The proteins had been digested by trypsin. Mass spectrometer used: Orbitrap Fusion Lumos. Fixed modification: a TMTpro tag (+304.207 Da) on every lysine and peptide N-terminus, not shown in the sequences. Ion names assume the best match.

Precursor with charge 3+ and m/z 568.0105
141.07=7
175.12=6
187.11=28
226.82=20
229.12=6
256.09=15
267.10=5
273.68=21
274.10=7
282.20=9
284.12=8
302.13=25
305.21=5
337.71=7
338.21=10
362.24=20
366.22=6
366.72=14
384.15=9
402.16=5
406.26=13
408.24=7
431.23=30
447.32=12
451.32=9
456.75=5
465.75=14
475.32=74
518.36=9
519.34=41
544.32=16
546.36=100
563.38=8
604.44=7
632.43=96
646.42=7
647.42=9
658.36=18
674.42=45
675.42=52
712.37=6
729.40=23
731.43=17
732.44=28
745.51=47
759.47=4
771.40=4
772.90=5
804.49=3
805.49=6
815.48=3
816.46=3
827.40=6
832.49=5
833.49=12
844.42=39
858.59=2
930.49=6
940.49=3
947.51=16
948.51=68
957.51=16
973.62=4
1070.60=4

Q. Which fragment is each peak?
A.
175.12  y1
305.21  tag ion
406.26  b1
431.23  y4
519.34  b2
544.32  y5
604.44  a3
632.43  b3
658.36  y6
712.37  y7-NH3
729.40  y7
745.51  b4
827.40  y8-NH3
844.42  y8
858.59  b5
957.51  y9
973.62  b6
1070.60  y10

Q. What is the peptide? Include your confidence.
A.
#1 TLLIIDANLGQAR: very high

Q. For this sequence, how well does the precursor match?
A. Expected m/z 568.0109; deviation -0.8 ppm.

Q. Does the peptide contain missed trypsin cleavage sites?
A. Missed sites: 0.

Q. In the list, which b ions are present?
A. b1, b2, b3, b4, b5 and b6.